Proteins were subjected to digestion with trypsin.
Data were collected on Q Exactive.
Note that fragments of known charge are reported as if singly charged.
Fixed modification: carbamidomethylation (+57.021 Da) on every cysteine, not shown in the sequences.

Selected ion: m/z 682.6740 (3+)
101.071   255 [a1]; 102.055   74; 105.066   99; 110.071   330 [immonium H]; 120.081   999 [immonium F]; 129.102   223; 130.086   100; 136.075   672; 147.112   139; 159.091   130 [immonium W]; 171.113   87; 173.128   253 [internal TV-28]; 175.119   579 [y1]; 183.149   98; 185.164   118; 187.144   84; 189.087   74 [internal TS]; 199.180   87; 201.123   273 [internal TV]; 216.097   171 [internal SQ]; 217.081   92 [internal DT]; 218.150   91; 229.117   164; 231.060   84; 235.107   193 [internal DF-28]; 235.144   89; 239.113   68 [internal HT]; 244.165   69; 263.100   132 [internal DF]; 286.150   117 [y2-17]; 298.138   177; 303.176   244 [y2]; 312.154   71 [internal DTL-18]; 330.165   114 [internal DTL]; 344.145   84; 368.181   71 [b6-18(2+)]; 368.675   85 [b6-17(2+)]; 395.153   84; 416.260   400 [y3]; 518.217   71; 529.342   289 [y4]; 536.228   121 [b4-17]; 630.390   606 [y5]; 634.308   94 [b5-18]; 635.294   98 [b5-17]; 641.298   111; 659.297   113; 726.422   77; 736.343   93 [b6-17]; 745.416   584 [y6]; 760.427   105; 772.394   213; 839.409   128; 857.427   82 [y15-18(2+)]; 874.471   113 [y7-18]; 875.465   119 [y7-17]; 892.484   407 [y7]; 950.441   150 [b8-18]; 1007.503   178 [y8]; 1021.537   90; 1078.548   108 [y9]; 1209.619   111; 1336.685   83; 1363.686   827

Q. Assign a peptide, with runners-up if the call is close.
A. {"QWHTVTSQADFDTLIQR": "confident, 99%"}

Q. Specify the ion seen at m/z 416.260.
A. m/z 416.260 is identified as y3, representing the last 3 residues (IQR), charge 1+.